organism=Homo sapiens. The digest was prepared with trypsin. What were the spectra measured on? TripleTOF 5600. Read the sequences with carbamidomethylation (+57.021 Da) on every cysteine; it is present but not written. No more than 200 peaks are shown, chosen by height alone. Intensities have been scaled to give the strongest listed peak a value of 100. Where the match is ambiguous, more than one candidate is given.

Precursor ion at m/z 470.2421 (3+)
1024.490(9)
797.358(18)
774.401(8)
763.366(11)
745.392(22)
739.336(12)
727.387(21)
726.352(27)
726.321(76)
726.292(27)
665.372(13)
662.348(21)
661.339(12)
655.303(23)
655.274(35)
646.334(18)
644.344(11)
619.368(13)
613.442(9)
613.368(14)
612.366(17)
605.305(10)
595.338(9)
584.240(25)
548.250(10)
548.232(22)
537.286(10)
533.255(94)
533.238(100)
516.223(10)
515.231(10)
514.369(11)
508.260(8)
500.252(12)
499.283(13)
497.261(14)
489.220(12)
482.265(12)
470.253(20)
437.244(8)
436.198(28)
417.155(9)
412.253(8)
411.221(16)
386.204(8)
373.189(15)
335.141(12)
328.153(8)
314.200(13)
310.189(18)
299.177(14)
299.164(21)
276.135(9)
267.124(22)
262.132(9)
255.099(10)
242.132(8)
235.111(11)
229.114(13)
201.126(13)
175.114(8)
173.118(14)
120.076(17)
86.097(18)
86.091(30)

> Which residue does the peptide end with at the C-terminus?
K, that is, lysine.

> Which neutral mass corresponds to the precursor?
The m/z less the proton mass (1.00728), all multiplied by 3, is 1407.704 Da.

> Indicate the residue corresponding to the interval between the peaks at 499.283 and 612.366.
The distance between the peaks is 113.083, which fits the residue mass of leucine or isoleucine (L/I), 113.084.

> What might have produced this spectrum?
SLIANLAAANCYK
Probability: 99%

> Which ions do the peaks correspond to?
86.097 -> L/I immonium, 201.126 -> b(2), 314.200 -> b(3), 328.153 -> y(5)++, 412.253 -> int LIAN, 417.155 -> int AANC, 482.265 -> b(5)-NH3, 499.283 -> b(5), 584.240 -> y(4), 595.338 -> b(6)-NH3, 612.366 -> b(6), 613.368 -> b(6) isotope, 655.274 -> y(5), 661.339 -> y(12)++, 726.321 -> y(6), 797.358 -> y(7), 1024.490 -> y(9)

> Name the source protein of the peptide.
Adenosine kinase (ADK, P55263), residues 150 to 162.

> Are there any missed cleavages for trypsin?
Zero.